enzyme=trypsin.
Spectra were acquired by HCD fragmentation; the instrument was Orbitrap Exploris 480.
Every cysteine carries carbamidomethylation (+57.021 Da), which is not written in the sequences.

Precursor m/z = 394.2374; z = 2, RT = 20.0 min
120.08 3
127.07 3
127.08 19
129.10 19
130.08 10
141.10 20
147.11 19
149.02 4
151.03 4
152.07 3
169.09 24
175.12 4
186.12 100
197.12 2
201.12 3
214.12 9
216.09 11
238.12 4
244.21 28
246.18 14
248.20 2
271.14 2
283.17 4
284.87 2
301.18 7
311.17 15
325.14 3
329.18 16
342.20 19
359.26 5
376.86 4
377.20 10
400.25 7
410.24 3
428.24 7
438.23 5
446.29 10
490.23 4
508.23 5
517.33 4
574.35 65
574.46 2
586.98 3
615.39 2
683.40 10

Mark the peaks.
| m/z | ion |
|---|---|
| 147.11 | y1 |
| 246.18 | y2 |
| 359.26 | y3 |
| 446.29 | y4 |
| 517.33 | y5 |
| 574.35 | y6 |
| 214.12 | b2 |
| 271.14 | b3 |
| 129.10 | y1-H2O |
| 130.08 | y1-NH3 |
| 325.14 | b4-NH3 |
| 186.12 | a2 |
| 201.12 | internal SL |
| 216.09 | internal GAS |
| 329.18 | internal GASL |

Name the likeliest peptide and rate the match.
#1 NVGASLVK: firm

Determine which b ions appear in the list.
b2 and b3.